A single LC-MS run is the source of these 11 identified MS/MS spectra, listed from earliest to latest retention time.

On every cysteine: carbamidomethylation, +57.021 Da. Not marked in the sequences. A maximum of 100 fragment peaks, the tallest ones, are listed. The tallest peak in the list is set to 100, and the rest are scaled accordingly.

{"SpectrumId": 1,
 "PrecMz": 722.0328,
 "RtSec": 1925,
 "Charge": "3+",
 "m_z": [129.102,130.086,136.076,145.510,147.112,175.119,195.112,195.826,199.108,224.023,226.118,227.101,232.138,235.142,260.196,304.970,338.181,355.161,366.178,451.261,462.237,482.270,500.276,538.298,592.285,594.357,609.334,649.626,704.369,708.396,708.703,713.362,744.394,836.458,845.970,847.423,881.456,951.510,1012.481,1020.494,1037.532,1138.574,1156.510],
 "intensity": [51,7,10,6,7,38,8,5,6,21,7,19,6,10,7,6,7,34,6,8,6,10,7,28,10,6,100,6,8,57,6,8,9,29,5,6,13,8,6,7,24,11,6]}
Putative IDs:
#1 KDKQPEQATTSNQVASLYR	0.99
Peaks accounted for: 136.076 [imm. Y]; 175.119 [y1+]; 226.118 [b2-H2O+]; 227.101 [b2-NH3+]; 338.181 [y2+]; 355.161 [internal QPE]; 451.261 [y3+]; 482.270 [b4-H2O+]; 500.276 [b4+]; 538.298 [y4+]; 609.334 [y5+]; 708.396 [y6+]; 836.458 [y7+]; 1020.494 [y9-NH3+]; 1037.532 [y9+]; 1138.574 [y10+]

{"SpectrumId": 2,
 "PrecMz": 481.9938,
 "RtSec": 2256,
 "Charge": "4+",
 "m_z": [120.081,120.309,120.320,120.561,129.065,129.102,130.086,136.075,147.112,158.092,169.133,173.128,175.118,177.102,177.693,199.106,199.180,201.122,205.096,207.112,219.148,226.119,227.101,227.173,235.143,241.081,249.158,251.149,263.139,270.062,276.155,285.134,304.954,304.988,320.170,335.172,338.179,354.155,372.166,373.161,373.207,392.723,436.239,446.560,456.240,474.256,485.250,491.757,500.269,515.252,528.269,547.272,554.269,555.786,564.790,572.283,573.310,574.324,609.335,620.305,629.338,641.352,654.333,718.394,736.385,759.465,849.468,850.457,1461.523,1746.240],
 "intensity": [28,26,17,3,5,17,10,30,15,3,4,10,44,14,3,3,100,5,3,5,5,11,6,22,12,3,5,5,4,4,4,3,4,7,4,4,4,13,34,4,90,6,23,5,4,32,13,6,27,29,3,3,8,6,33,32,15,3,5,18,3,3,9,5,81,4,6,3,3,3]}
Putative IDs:
#1 SFHLSPQEQSIRPQDR	0.99
Peaks accounted for: 120.081 [imm. F]; 158.092 [y1-NH3+]; 175.118 [y1+]; 207.112 [a2+]; 320.170 [internal HLS-H2O]; 335.172 [b6++]; 338.179 [internal HLS]; 354.155 [b3-H2O+]; 372.166 [b3+]; 392.723 [y6++]; 436.239 [y7++]; 485.250 [b4+]; 491.757 [y8-NH3++]; 500.269 [y8++]; 515.252 [y4+]; 554.269 [b5-H2O+]; 555.786 [y9-H2O++]; 564.790 [y9++]; 572.283 [b5+]; 620.305 [y10-NH3++]; 654.333 [y5-NH3+]
Probably co-isolated: LIYVTPEK (2+, m/z 481.78): 147.112 [y1+]; 227.173 [b2+]; 276.155 [y2+]; 373.207 [y3+]; 474.256 [y4+]; 736.385 [y6+]; 849.468 [y7+]

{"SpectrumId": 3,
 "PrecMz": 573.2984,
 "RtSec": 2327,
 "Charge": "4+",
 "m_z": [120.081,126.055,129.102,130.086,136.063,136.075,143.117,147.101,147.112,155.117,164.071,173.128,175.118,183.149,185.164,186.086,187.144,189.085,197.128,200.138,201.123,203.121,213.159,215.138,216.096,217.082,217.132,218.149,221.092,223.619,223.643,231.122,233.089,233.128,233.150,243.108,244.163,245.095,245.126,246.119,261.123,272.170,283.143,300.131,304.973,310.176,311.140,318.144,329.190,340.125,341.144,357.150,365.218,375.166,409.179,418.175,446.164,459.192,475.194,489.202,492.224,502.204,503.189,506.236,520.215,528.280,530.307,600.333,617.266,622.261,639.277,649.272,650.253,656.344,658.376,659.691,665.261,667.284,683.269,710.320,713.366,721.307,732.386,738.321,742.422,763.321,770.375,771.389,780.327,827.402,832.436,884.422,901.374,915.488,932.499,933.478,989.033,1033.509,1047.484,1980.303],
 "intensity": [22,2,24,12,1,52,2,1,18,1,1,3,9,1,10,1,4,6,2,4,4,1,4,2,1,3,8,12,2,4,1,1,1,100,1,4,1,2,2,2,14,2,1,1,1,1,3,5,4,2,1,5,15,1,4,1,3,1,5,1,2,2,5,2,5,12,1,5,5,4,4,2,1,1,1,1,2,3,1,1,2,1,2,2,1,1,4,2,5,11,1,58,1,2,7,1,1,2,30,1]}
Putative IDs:
#1 SEPFSTSLRPEPPKHPENIK	0.90
Peaks accounted for: 120.081 [imm. F]; 129.102 [y1-H2O+]; 130.086 [y1-NH3+]; 147.112 [y1+]; 189.085 [a2+]; 217.082 [b2+]; 530.307 [y9++]; 600.333 [y5+]; 649.272 [b6+]; 659.691 [y17+++]; 915.488 [y16++]; 989.033 [y17++]

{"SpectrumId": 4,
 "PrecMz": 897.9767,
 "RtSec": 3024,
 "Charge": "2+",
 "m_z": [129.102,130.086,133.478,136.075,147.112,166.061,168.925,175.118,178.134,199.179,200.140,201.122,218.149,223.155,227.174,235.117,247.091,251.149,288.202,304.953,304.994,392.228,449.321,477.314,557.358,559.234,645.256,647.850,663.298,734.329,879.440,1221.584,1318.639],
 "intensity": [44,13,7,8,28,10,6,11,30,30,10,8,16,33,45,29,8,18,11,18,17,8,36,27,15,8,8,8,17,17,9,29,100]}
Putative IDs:
#1 LIIHPSSSLLASQDDAK	0.90
Peaks accounted for: 129.102 [y1-H2O+]; 130.086 [y1-NH3+]; 147.112 [y1+]; 199.179 [a2+]; 200.140 [y2-H2O+]; 201.122 [y2-NH3+]; 218.149 [y2+]; 223.155 [internal IH-CO]; 227.174 [b2+]; 235.117 [internal HP]; 251.149 [internal IH]; 449.321 [a4+]; 477.314 [b4+]; 559.234 [y5-NH3+]; 663.298 [y6+]; 734.329 [y7+]; 1221.584 [y12+]; 1318.639 [y13+]

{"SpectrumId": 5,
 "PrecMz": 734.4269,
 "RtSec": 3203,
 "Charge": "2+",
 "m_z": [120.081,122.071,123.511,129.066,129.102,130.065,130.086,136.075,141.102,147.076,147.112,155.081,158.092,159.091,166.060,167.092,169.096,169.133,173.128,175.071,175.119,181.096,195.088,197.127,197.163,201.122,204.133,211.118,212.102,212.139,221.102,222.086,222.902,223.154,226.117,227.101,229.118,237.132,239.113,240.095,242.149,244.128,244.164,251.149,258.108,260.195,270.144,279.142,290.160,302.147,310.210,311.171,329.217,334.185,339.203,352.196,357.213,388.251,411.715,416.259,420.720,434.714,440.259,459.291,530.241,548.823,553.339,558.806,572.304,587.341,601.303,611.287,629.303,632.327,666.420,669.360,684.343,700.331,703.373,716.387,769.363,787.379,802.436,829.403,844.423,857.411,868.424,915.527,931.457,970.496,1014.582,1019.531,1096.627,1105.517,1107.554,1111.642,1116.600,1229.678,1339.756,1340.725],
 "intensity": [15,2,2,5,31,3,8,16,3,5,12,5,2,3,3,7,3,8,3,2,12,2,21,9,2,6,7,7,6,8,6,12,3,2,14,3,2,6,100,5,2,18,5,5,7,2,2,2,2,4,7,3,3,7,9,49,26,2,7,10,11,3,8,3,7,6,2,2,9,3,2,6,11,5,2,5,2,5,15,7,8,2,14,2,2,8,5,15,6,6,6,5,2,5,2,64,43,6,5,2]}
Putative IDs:
#1 KDIPVLVATDVAAR	0.99
Peaks accounted for: 158.092 [y1-NH3+]; 175.119 [y1+]; 226.117 [b2-H2O+]; 227.101 [b2-NH3+]; 242.149 [internal VAA]; 244.128 [b2+]; 310.210 [internal IPV]; 329.217 [a3+]; 339.203 [b3-H2O+]; 352.196 [y7++]; 357.213 [b3+]; 416.259 [y4+]; 553.339 [b5+]; 632.327 [y6+]; 666.420 [b6+]; 703.373 [y7+]; 802.436 [y8+]; 915.527 [y9+]; 1014.582 [y10+]; 1111.642 [y11+]; 1339.756 [y13+]

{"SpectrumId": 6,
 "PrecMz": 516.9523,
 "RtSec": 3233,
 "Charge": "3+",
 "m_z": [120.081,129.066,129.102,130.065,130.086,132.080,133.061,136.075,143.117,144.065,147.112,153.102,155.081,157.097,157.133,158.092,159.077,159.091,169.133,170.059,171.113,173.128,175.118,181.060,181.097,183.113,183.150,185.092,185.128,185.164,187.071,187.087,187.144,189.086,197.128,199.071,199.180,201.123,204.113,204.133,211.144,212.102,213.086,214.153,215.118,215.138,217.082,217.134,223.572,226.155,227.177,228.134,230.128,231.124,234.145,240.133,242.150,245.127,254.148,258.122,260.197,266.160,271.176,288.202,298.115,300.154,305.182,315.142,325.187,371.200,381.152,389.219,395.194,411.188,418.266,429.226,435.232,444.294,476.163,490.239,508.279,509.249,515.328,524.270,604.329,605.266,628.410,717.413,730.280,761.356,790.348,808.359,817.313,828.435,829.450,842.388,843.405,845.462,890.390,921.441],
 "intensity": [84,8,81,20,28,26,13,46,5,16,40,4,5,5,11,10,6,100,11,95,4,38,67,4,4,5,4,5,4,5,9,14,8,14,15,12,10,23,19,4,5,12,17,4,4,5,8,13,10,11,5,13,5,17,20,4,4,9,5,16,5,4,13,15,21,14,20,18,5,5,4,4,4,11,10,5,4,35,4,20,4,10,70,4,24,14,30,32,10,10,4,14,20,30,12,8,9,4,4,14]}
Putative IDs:
#1 KHQDPDSLIAGVIR	0.99
Peaks accounted for: 158.092 [y1-NH3+]; 175.118 [y1+]; 266.160 [b2+]; 271.176 [y2-NH3+]; 288.202 [y2+]; 444.294 [y4+]; 509.249 [b4+]; 515.328 [y5+]; 628.410 [y6+]; 790.348 [b7-H2O+]; 808.359 [b7+]; 921.441 [b8+]
Probably co-isolated: WQIGEIASK (2+, m/z 516.28): 147.112 [y1+]; 234.145 [y2+]; 305.182 [y3+]; 315.142 [b2+]; 418.266 [y4+]; 604.329 [y6+]; 717.413 [y7+]

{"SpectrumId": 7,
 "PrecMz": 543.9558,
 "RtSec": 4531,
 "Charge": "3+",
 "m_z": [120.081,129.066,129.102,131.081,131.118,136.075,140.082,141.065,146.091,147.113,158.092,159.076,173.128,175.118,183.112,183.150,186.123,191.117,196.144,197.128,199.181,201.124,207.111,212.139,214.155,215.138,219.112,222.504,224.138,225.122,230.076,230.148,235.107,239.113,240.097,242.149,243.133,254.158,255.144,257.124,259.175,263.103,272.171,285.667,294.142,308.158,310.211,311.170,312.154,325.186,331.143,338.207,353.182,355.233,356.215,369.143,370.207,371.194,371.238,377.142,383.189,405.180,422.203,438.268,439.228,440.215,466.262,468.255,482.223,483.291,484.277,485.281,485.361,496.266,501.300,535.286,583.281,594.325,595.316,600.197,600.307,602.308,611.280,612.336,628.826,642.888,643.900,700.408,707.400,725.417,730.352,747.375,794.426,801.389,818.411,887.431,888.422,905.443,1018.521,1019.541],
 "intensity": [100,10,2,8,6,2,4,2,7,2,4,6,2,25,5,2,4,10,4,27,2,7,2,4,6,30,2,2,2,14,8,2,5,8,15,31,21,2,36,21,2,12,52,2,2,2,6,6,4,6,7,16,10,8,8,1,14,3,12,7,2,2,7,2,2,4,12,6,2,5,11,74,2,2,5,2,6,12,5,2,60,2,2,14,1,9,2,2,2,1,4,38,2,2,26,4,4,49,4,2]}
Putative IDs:
#1 ELLQQISAFDNVPR	0.99
Peaks accounted for: 120.081 [imm. F]; 131.081 [internal SA-CO]; 141.065 [internal SA-H2O]; 158.092 [y1-NH3+]; 159.076 [internal SA]; 173.128 [internal IS-CO]; 175.118 [y1+]; 183.112 [internal IS-H2O]; 186.123 [y3++]; 191.117 [internal AF-CO]; 197.128 [internal VP]; 201.124 [internal IS]; 214.155 [internal LQ-CO]; 215.138 [a2+]; 219.112 [internal AF]; 225.122 [b2-H2O+]; 230.076 [internal DN]; 235.107 [internal FD-CO]; 242.149 [internal LQ]; 243.133 [b2+]; 254.158 [y2-H2O+]; 255.144 [y2-NH3+]; 257.124 [internal QQ]; 263.103 [internal FD]; 272.171 [y2+]; 311.170 [internal NVP]; 338.207 [b3-H2O+]; 355.233 [internal LLQ]; 356.215 [b3+]; 370.207 [internal LQQ]; 371.238 [y3+]; 377.142 [internal FDN]; 466.262 [b4-H2O+]; 468.255 [y4-NH3+]; 483.291 [internal LLQQ]; 484.277 [b4+]; 485.281 [y4+]; 583.281 [y5-NH3+]; 594.325 [b5-H2O+]; 600.307 [y5+]; 612.336 [b5+]; 628.826 [y11-H2O++]; 707.400 [b6-H2O+]; 725.417 [b6+]; 730.352 [y6-NH3+]; 747.375 [y6+]; 801.389 [y7-NH3+]; 818.411 [y7+]; 887.431 [y8-H2O+]; 888.422 [y8-NH3+]; 905.443 [y8+]; 1018.521 [y9+]

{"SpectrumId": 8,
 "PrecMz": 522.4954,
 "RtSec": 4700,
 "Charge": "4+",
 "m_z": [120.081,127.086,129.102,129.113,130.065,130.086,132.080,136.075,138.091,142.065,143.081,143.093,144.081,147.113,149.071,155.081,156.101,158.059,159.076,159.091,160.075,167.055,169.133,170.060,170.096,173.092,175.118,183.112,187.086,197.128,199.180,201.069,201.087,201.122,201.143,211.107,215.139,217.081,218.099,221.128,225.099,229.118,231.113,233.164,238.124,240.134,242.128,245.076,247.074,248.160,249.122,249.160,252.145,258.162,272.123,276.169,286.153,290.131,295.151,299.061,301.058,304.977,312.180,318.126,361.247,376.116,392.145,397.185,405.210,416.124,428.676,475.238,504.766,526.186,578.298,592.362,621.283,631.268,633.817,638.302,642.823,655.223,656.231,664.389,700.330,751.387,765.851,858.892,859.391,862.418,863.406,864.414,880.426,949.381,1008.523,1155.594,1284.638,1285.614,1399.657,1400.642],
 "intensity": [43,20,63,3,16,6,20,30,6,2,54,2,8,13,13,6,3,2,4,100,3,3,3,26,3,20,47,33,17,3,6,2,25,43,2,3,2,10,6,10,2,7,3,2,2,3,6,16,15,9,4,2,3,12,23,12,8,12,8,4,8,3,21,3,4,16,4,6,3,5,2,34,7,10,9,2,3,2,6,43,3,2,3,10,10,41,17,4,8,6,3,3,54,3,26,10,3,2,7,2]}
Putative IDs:
#1 AAEVWMDEFKELYYHR	0.99
Peaks accounted for: 120.081 [imm. F]; 129.113 [imm. R]; 136.075 [imm. Y]; 143.081 [b2+]; 159.091 [imm. W]; 173.092 [internal AE-CO]; 175.118 [y1+]; 201.087 [internal AE]; 201.122 [internal EV-CO]; 211.107 [internal EV-H2O]; 217.081 [internal DE-CO]; 229.118 [internal EV]; 238.124 [y3++]; 245.076 [internal DE]; 247.074 [internal MD]; 272.123 [b3+]; 276.169 [internal FK]; 286.153 [internal VW]; 290.131 [internal WM-CO]; 295.151 [y2-NH3+]; 312.180 [y2+]; 318.126 [internal WM]; 376.116 [internal MDE]; 392.145 [internal DEF]; 405.210 [internal EFK]; 475.238 [y3+]; 504.766 [y7++]; 578.298 [y8++]; 621.283 [y4-NH3+]; 633.817 [y9-H2O++]; 638.302 [y4+]; 642.823 [y9++]; 700.330 [y10++]; 751.387 [y5+]; 765.851 [y11++]; 858.892 [y12++]; 862.418 [y6-H2O+]; 863.406 [y6-NH3+]; 864.414 [y6-NH3+ M+1]; 880.426 [y6+]; 1008.523 [y7+]; 1155.594 [y8+]; 1284.638 [y9+]; 1399.657 [y10+]

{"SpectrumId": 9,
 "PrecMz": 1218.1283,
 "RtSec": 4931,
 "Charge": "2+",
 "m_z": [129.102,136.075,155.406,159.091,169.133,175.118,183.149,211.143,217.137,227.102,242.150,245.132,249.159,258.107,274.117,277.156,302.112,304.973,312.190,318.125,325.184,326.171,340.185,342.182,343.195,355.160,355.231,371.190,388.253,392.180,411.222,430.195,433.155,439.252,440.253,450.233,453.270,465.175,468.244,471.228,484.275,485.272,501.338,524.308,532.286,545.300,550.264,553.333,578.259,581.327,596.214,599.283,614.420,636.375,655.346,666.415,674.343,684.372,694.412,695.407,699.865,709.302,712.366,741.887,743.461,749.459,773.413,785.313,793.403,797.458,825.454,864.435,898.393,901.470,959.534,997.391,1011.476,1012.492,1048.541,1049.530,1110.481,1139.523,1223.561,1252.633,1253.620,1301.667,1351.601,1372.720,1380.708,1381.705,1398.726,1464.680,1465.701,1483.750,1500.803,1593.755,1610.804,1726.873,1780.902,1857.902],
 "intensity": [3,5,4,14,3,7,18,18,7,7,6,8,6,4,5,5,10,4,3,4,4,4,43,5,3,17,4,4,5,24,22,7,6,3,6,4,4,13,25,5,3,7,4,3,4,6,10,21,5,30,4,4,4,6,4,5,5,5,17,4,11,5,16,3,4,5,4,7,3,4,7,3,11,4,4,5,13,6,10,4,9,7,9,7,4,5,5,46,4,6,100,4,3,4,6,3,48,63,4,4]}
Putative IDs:
#1 LMPLEAGIPDPPNMSEELIQLK	0.99
Peaks accounted for: 129.102 [y1-H2O+]; 217.137 [a2+]; 242.150 [internal AGI]; 245.132 [b2+]; 258.107 [internal EAG]; 326.171 [internal IPD]; 340.185 [internal PLE]; 342.182 [b3+]; 355.231 [internal LIQ]; 371.190 [internal LEAG]; 388.253 [y3+]; 411.222 [internal PLEA]; 468.244 [internal PLEAG]; 471.228 [internal MPLE]; 484.275 [internal ELIQ]; 501.338 [y4+]; 581.327 [internal PLEAGI]; 614.420 [y5+]; 655.346 [b6+]; 684.372 [a7+]; 699.865 [y12++]; 712.366 [b7+]; 743.461 [y6+]; 797.458 [a8+]; 825.454 [b8+]; 959.534 [y8+]; 1301.667 [y11+]; 1380.708 [y12-H2O+]; 1381.705 [y12-NH3+]; 1398.726 [y12+]; 1610.804 [y14+]; 1780.902 [y16+]

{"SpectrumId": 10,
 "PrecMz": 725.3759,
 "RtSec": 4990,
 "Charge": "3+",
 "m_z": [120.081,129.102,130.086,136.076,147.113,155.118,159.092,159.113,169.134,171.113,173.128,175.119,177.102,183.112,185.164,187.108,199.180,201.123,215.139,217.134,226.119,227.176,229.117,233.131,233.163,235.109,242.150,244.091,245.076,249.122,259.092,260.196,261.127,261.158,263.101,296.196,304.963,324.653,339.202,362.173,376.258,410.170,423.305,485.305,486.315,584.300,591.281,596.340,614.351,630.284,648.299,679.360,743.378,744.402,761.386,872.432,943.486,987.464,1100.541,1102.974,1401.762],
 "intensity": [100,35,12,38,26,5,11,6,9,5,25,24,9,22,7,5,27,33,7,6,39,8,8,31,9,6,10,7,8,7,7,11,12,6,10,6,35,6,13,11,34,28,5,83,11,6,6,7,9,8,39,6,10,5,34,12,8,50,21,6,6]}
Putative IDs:
#1 M[Oxidation]ITSAAGIISLLDEEEPQLK	0.99
Peaks accounted for: 129.102 [y1-H2O+]; 130.086 [y1-NH3+]; 147.113 [y1+]; 233.131 [a2+]; 242.150 [internal AGI]; 260.196 [y2+]; 261.127 [b2+]; 339.202 [internal PQL]; 362.173 [b3+]; 485.305 [y4+]; 584.300 [b7-CH4SO+]; 591.281 [b6+]; 596.340 [y5-H2O+]; 614.351 [y5+]; 630.284 [b7-H2O+]; 648.299 [b7+]; 743.378 [b8-H2O+]; 761.386 [b8+]; 872.432 [y7+]; 943.486 [b10-H2O+]; 987.464 [y8+]; 1100.541 [y9+]

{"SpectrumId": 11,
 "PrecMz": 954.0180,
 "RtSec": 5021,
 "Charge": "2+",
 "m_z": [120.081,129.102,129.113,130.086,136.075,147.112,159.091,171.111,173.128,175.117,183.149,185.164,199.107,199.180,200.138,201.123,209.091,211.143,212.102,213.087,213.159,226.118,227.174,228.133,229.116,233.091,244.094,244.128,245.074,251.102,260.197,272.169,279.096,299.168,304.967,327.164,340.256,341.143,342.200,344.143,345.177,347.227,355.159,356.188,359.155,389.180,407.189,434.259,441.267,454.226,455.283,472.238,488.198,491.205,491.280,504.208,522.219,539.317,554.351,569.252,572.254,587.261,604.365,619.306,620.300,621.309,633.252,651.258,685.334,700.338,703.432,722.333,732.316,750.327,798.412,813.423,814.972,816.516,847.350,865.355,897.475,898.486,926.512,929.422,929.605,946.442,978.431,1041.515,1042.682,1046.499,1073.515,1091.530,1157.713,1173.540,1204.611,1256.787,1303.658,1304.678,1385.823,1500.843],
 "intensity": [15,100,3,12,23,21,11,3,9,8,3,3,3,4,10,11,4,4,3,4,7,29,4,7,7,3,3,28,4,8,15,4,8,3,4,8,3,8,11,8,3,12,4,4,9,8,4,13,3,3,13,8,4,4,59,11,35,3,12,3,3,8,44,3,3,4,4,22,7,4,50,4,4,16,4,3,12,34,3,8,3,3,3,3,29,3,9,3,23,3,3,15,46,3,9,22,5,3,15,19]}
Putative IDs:
#1 YDKDEVDLLIVIGSSLK	0.99
Peaks accounted for: 129.102 [y1-H2O+]; 130.086 [y1-NH3+]; 136.075 [imm. Y]; 147.112 [y1+]; 171.111 [internal IG]; 173.128 [internal SL-CO]; 185.164 [internal IV-CO]; 199.180 [internal LL-CO]; 201.123 [internal SL]; 213.159 [internal IV]; 227.174 [internal LL]; 229.116 [internal EV]; 244.128 [internal DK]; 245.074 [internal DE]; 251.102 [a2+]; 260.197 [y2+]; 279.096 [b2+]; 340.256 [internal LLI]; 342.200 [internal DLL]; 344.143 [internal DEV]; 345.177 [internal IGSS]; 347.227 [y3+]; 359.155 [internal DKD]; 389.180 [b3-H2O+]; 407.189 [b3+]; 434.259 [y4+]; 441.267 [internal VDLL]; 455.283 [internal DLLI]; 472.238 [internal KDEV]; 488.198 [internal DKDE]; 491.280 [y5+]; 504.208 [b4-H2O+]; 522.219 [b4+]; 604.365 [y6+]; 633.252 [b5-H2O+]; 651.258 [b5+]; 703.432 [y7+]; 722.333 [a6+]; 732.316 [b6-H2O+]; 750.327 [b6+]; 814.972 [y15++]; 816.516 [y8+]; 847.350 [b7-H2O+]; 865.355 [b7+]; 929.605 [y9+]; 978.431 [b8+]; 1042.682 [y10+]; 1073.515 [b9-H2O+]; 1091.530 [b9+]; 1157.713 [y11+]; 1204.611 [b10+]; 1256.787 [y12+]; 1303.658 [b11+]; 1385.823 [y13+]; 1500.843 [y14+]

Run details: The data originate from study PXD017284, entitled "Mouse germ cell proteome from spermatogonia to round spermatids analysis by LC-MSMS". The biological material was derived from Mus musculus. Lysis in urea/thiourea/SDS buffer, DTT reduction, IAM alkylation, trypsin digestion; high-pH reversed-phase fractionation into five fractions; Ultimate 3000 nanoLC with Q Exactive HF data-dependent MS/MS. Sample details: material: male germ cells; fraction: fraction 3. Digested with trypsin. How were the spectra acquired? On Q Exactive HF, using HCD.